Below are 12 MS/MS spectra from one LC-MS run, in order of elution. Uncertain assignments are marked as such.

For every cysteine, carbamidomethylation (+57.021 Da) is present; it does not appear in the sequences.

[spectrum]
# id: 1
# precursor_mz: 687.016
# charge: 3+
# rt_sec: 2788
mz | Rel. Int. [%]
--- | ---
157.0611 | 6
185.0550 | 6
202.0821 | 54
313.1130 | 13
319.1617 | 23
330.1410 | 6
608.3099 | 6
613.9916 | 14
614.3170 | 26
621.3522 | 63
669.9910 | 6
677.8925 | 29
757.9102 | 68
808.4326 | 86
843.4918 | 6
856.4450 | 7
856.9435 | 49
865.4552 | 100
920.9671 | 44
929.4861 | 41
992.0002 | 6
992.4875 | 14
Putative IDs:
1. SNQNTCINQRPLVSKGDK 90%
Mods: only the fixed ones; Theoretical neutral mass: 2058.0276 Da; Species: Pseudomonas putida
Marked peaks:
185.0550 b(2)-NH3
202.0821 b(2)
313.1130 b(3)-NH3
319.1617 y(3)
330.1410 b(3)
621.3522 y(11)++
677.8925 y(12)++
757.9102 y(13)++
808.4326 y(14)++
843.4918 y(8)
856.4450 y(15)-H2O++
856.9435 y(15)-NH3++
865.4552 y(15)++
920.9671 y(16)-NH3++
929.4861 y(16)++

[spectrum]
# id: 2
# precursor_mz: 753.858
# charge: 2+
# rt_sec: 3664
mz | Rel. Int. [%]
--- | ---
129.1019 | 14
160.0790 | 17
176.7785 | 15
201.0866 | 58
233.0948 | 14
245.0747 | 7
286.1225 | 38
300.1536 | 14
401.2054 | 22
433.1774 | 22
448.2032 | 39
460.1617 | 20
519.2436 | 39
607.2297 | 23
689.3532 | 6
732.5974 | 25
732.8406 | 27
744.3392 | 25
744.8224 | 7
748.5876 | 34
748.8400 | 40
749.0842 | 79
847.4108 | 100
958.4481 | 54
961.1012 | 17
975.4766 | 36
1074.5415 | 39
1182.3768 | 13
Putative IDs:
1. MTAEVQGTAVADGEK 99%
Mods: none; Theoretical neutral mass: 1505.7032 Da; Species: Pseudomonas putida
Marked peaks:
129.1019 y(1)-H2O
201.0866 internal AE
233.0948 b(2)
286.1225 b(3)-H2O
300.1536 internal AEV
401.2054 internal TAEV
433.1774 b(4)
448.2032 y(4)
519.2436 y(5)
689.3532 y(7)
847.4108 y(9)
958.4481 y(10)-NH3
975.4766 y(10)
1074.5415 y(11)

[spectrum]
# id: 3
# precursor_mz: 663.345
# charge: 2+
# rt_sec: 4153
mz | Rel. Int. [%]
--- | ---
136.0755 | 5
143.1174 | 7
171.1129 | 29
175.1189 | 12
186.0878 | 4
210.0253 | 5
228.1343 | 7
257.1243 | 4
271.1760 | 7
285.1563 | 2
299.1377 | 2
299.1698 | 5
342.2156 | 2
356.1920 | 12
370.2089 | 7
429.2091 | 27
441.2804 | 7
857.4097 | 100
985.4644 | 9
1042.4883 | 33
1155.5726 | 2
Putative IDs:
1. VALGGAPAEANAER 90%
Mods: none; Theoretical neutral mass: 1324.6735 Da; Species: Pseudomonas putida
Marked peaks:
143.1174 a(2)
171.1129 b(2)
175.1189 y(1)
186.0878 internal AN
228.1343 internal LGG
257.1243 internal ANA
299.1698 internal ALGG
429.2091 y(8)++
857.4097 y(8)
985.4644 y(10)
1042.4883 y(11)
1155.5726 y(12)

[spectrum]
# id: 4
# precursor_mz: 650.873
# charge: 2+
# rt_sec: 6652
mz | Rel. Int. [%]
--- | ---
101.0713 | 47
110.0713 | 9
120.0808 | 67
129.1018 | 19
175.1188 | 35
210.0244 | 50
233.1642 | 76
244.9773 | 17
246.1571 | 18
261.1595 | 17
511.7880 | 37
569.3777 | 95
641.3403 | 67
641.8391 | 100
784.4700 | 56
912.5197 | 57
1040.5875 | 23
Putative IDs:
1. FLQQSQPLIAR 99%
Mods: none; Theoretical neutral mass: 1299.7299 Da; Species: Pseudomonas putida
Marked peaks:
101.0713 Q immonium
120.0808 F immonium
175.1188 y(1)
233.1642 a(2)
246.1571 y(2)
261.1595 b(2)
511.7880 y(9)-H2O++
569.3777 y(5)
784.4700 y(7)
912.5197 y(8)
1040.5875 y(9)

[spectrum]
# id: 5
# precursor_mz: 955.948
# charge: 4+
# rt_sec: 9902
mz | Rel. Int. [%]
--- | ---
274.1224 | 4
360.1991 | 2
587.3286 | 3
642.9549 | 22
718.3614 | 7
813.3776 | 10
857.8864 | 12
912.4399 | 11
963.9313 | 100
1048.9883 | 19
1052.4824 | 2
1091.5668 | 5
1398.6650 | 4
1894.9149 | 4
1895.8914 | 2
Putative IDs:
1. LCATQPHGLISGSGMDVGLPDGQMGNSEVGHMNLGAGR 90%
Mods: only the fixed ones; Theoretical neutral mass: 3819.7549 Da; Species: Pseudomonas putida
Marked peaks:
274.1224 b(2)
360.1991 y(4)
587.3286 y(6)
642.9549 y(19)+++
718.3614 y(7)
813.3776 b(16)++
857.8864 y(17)++
912.4399 y(9)
963.9313 y(19)++
1048.9883 y(21)++
1091.5668 b(10)
1398.6650 y(14)
1894.9149 b(19)

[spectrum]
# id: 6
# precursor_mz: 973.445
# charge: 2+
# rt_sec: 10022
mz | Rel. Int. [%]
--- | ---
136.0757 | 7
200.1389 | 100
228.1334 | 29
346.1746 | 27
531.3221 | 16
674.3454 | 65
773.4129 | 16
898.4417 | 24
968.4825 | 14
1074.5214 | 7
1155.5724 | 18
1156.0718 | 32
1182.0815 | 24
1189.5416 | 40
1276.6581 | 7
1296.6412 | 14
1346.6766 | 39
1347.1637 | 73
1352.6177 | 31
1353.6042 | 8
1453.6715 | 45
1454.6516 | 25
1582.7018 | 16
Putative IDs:
1. YSLETYDDWVAEQQAK 90%
Mods: none; Theoretical neutral mass: 1944.8741 Da; Species: Pseudomonas putida
Marked peaks:
136.0757 Y immonium
200.1389 y(2)-H2O
346.1746 b(3)-H2O
674.3454 y(6)
773.4129 y(7)
1074.5214 y(9)
1189.5416 y(10)
1352.6177 y(11)
1453.6715 y(12)
1582.7018 y(13)

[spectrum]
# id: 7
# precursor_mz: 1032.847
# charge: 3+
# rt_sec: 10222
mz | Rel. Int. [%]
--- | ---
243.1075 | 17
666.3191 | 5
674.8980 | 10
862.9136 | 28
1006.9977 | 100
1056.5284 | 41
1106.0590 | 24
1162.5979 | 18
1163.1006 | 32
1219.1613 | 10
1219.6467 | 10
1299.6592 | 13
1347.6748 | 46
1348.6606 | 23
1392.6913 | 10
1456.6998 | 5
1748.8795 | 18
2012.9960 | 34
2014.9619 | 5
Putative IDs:
1. NAGADACLLVVPYYNKPTQEGLYQHFK 90%
Mods: only the fixed ones; Theoretical neutral mass: 3095.5175 Da; Species: Pseudomonas putida
Marked peaks:
243.1075 b(3)
666.3191 internal PYYNK
1006.9977 y(16)++
1056.5284 y(17)++
1106.0590 y(18)++
1162.5979 y(19)++
1163.1006 y(19)++ M+1
1219.1613 y(20)++
1347.6748 y(11)
2012.9960 y(16)

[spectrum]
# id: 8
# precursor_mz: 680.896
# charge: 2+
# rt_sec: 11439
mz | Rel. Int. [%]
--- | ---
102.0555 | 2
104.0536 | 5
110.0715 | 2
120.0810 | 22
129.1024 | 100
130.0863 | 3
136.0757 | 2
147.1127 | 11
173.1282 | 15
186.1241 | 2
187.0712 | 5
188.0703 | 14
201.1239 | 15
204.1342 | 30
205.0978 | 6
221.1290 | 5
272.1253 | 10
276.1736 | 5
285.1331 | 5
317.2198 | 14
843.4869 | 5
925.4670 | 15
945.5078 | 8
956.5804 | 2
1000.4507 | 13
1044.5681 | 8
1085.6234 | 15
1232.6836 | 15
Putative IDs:
1. KFELDLAQVLGK 99%
Mods: none; Theoretical neutral mass: 1359.7762 Da; Species: Pseudomonas putida
Marked peaks:
102.0555 E immonium
120.0810 F immonium
129.1024 y(1)-H2O
130.0863 y(1)-NH3
147.1127 y(1)
186.1241 y(2)-H2O
204.1342 y(2)
276.1736 b(2)
317.2198 y(3)
843.4869 y(8)
945.5078 b(8)
956.5804 y(9)
1044.5681 b(9)
1085.6234 y(10)
1232.6836 y(11)

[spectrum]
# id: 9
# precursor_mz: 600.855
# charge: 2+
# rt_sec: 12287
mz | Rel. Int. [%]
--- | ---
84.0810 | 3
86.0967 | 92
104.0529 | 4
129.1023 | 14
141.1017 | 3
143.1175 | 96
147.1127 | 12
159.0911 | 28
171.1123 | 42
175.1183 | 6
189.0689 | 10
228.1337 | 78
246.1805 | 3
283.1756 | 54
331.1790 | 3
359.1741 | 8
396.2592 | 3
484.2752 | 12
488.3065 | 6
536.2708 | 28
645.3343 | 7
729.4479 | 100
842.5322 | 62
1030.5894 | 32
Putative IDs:
1. GLGMLGAIELVK 99%
Mods: none; Theoretical neutral mass: 1199.6948 Da
Marked peaks:
84.0810 K-NH3 immonium
86.0967 L/I immonium
104.0529 M immonium
129.1023 y(1)-H2O
143.1175 a(2)
147.1127 y(1)
171.1123 b(2)
189.0689 internal GM
228.1337 b(3)
246.1805 y(2)
331.1790 a(4)
359.1741 b(4)
488.3065 y(4)
729.4479 y(7)
842.5322 y(8)
1030.5894 y(10)

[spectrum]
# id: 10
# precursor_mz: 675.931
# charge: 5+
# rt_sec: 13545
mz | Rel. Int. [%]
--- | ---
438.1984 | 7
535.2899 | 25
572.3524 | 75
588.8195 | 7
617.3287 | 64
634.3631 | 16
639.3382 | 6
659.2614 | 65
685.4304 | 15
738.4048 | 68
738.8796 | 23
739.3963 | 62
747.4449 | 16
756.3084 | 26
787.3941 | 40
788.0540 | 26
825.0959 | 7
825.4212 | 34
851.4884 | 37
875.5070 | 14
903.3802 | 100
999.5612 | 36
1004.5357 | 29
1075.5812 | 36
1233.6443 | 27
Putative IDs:
1. NDEKGDPFINESHVVAFGWGTAEQLVEMKK 90%
Mods: none; Theoretical neutral mass: 3374.6241 Da; Species: Pseudomonas putida
Marked peaks:
535.2899 y(4)
588.8195 y(10)++
617.3287 y(11)++
634.3631 y(5)
659.2614 b(6)
738.8796 y(13)++
747.4449 y(6)
756.3084 b(7)
787.3941 y(21)+++
825.0959 y(22)+++
875.5070 y(7)
903.3802 b(8)
1004.5357 y(8)
1075.5812 y(9)
1233.6443 y(11)

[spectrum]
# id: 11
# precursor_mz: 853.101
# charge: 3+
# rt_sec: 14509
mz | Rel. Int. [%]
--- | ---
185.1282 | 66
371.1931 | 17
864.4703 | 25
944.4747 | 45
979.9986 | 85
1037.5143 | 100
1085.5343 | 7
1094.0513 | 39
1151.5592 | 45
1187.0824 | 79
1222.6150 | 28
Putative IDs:
1. IAADLDACWEVLAEPIQTVMRR 90%
Mods: only the fixed ones; Theoretical neutral mass: 2556.2829 Da; Species: Pseudomonas putida
Marked peaks:
185.1282 b(2)
371.1931 b(4)
864.4703 y(14)++
944.4747 y(15)++
979.9986 y(16)++
1037.5143 y(17)++
1085.5343 y(18)-NH3++
1094.0513 y(18)++
1151.5592 y(19)++
1187.0824 y(20)++
1222.6150 y(21)++

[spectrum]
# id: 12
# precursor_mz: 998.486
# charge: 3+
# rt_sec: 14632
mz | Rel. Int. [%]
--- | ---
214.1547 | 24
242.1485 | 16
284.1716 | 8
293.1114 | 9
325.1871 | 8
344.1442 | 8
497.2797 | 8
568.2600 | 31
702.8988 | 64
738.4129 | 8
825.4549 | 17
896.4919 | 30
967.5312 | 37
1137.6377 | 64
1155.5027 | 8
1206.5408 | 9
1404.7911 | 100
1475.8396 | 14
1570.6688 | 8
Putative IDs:
1. QLVDDM[+15.9949]FETMYEAPGIGLAATQVNVHK 45%
2. QLVDDMFETM[+15.9949]YEAPGIGLAATQVNVHK 40%
The site of the modification is ambiguous.
Species: Pseudomonas putida
Marked peaks for the first candidate:
214.1547 a(2)
242.1485 b(2)
284.1716 y(2)
293.1114 internal YE
325.1871 internal PGIG
497.2797 y(4)
702.8988 y(14)++
738.4129 y(15)++
825.4549 y(7)
896.4919 y(8)
967.5312 y(9)
1137.6377 y(11)
1404.7911 y(14)
1475.8396 y(15)

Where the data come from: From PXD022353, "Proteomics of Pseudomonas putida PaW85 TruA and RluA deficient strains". The material is from Pseudomonas putida KT2440. The sample: strain: PaW85 (KT2440 isogenic); material: whole cells; genotype: truA deletion; medium: M9 glucose + casamino acids; time: mid-log phase. Digest: trypsin. Mass spectrometer used: LTQ Orbitrap XL.